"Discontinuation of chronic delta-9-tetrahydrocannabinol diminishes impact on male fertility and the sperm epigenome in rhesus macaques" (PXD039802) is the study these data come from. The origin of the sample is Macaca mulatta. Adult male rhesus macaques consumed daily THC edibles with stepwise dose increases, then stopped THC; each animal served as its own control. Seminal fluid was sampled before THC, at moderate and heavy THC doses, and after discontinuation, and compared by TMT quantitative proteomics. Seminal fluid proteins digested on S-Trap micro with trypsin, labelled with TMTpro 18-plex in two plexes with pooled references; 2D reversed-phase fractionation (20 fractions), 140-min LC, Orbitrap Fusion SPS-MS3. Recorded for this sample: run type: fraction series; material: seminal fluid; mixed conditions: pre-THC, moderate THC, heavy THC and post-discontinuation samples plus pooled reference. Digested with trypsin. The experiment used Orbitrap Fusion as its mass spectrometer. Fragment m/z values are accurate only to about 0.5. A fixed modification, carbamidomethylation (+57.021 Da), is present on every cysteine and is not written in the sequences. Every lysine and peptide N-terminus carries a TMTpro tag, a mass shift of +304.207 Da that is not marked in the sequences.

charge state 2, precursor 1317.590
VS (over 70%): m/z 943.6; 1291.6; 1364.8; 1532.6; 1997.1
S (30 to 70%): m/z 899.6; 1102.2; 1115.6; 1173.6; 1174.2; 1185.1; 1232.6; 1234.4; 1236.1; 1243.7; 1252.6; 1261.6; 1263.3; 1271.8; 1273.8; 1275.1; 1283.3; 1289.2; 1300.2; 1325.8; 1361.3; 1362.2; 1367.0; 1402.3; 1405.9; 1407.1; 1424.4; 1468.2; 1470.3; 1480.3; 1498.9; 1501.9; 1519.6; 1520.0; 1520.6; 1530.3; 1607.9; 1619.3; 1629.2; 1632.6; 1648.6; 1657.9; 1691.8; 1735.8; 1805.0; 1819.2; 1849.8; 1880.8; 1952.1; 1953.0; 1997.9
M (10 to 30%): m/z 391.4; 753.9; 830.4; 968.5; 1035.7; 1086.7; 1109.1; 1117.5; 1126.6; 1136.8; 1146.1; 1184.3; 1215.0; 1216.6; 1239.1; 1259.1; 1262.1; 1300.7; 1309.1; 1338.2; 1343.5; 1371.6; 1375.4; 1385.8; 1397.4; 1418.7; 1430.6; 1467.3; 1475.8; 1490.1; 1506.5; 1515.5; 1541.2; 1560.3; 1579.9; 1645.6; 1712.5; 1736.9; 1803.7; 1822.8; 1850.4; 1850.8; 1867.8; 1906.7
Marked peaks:
y(7)	830.4
y(8)	943.6
y(10)	1232.6
y(12)	1418.7
y(13)	1519.6
y(14)	1648.6
y(15)	1735.8
y(16)	1849.8
y(17)	1997.1
b(4)	899.6
b(6)	1115.6
b(7)	1216.6
b(8)	1273.8
b(11)	1691.8
b(12)	1805.0
b(13)	1952.1
b(5)-H2O	968.5
b(9)-NH3	1385.8
p-H2O^2	1309.1
y(15) M+1	1736.9
b(13) M+1	1953.0
y(17) M+1	1997.9
Candidate peptides:
#1 WFFNSETGECELFAYGGCR (99%)
Chemical formula: C112[13C]7H165N27[15N]2O35S2
Intensity explained: 25%
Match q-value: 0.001
Protein: Serine peptidase inhibitor, Kunitz type 3 (SPINT3, G7N4Q1)
Protein positions: 52-70
Observed mass: 2633.165 Da
Stretches of unproven order: W1-F2, C10-E11, A14-R19